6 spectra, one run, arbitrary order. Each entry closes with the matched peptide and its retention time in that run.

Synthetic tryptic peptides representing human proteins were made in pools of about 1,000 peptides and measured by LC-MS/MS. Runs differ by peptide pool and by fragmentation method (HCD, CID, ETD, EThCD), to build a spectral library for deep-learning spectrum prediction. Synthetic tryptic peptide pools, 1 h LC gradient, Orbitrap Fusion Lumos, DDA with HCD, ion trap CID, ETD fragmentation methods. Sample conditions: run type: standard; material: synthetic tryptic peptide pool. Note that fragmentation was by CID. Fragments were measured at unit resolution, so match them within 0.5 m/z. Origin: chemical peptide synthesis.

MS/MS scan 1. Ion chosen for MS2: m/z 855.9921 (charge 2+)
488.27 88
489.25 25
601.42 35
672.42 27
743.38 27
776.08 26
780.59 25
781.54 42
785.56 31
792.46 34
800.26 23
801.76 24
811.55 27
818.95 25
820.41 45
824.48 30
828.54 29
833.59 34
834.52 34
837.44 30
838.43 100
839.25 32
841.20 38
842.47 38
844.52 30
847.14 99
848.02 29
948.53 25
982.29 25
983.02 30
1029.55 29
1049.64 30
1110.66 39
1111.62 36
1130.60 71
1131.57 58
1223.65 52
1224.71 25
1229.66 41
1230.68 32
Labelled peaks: 488.27 y4, 601.42 y5, 672.42 y6, 785.56 y7, 1029.55 y9, 1130.60 y10, 1229.66 y11, 811.55 b8, 1110.66 b11, 1223.65 b12, 847.14 p-H2O^2, 489.25 y4 13C, 1131.57 y10 13C, 1224.71 b12 13C, 1230.68 y11 13C
First choice: PGITLVTEDIALPLMK - 99%
Recorded at 56.4 min

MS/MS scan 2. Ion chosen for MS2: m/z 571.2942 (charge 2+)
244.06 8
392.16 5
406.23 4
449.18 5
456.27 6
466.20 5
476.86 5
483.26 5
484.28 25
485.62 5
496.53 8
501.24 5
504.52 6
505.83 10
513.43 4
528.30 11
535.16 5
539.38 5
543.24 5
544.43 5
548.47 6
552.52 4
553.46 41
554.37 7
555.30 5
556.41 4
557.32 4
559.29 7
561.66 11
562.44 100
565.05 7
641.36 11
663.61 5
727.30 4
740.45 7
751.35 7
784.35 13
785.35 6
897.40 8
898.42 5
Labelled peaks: 528.30 y5, 641.36 y6, 740.45 y7, 501.24 b5, 751.35 b7, 505.83 b10^2, 483.26 b5-H2O, 484.28 b5-NH3, 562.44 p-H2O^2
First choice: GNTEVIHTGTL - 99%
Recorded at 29.0 min

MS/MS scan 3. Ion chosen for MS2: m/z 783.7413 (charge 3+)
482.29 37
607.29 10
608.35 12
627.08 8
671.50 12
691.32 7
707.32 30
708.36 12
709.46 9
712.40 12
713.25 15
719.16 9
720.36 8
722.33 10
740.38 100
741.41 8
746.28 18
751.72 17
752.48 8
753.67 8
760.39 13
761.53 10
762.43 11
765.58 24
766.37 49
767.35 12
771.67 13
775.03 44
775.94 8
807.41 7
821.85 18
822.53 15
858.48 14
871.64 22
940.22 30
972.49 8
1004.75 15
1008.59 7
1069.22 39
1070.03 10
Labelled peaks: 858.48 y7, 972.49 y8, 671.50 y12^2, 771.67 y14^2, 821.85 y15^2, 871.64 y16^2, 940.22 y17^2, 627.08 y17^3, 1004.75 y18^2, 1069.22 y19^2, 713.25 y19^3, 608.35 b5, 707.32 b6, 1008.59 b9, 746.28 y20^3 or b14^2, 708.36 b6 13C
First choice: IVEEHVTSLGLAQNPENQSRK - 99%
Recorded at 27.0 min

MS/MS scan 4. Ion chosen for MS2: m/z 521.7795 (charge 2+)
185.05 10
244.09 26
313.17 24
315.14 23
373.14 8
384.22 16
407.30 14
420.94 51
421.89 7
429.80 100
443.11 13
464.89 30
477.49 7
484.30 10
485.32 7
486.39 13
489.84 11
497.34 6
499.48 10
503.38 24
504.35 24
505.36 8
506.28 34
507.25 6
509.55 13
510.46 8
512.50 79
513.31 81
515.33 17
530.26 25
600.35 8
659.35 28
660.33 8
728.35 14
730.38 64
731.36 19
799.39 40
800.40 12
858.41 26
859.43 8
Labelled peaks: 244.09 y2, 315.14 y3, 443.11 y4, 530.26 y5, 659.35 y6, 730.38 y7, 858.41 y8, 429.80 y8^2, 486.39 y9^2, 185.05 b2, 313.17 b3, 384.22 b4, 600.35 b6, 728.35 b7, 799.39 b8, 420.94 y8-H2O^2, 477.49 y9-H2O^2, 512.50 p-H2O^2, 660.33 y6 13C, 731.36 y7 13C, 800.40 b8 13C, 859.43 y8 13C
First choice: ALQAESQAPK - 99%
Recorded at 14.2 min

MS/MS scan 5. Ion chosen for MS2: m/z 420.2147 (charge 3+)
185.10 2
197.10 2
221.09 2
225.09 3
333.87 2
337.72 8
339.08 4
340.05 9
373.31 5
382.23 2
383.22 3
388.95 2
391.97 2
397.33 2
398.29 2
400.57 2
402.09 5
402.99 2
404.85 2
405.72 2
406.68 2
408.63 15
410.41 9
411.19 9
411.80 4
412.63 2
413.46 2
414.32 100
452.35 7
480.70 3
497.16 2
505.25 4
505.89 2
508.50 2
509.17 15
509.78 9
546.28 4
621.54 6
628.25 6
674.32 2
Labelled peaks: 383.22 y3, 546.28 y4, 674.32 y6, 337.72 y6^2, 373.31 y7^2, 452.35 y9^2, 480.70 y10^2, 509.17 y11^2, 340.05 y11^3, 225.09 b2-NH3, 414.32 p-H2O^3
First choice: QLGGASAGAYHAR - 99%
Recorded at 15.5 min

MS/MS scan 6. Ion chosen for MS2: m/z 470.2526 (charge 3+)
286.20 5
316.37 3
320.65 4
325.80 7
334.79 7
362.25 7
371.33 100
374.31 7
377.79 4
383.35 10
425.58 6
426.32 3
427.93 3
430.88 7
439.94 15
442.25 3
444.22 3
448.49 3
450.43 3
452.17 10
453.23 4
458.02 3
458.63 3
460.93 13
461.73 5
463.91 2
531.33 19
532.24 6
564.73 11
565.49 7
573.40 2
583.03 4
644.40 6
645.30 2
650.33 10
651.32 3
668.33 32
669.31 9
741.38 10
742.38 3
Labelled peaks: 444.22 y4, 531.33 y5, 644.40 y6, 741.38 y7, 371.33 y7^2, 427.93 y8^2, 668.33 b6, 334.79 b6^2, 383.35 b7^2, 439.94 b8^2, 583.03 b11^2, 650.33 b6-H2O, 532.24 y5 13C, 645.30 y6 13C, 651.32 b6-H2O 13C, 669.31 b6 13C, 742.38 y7 13C
First choice: TQHTSLPLSKAPE - 99%
Recorded at 23.0 min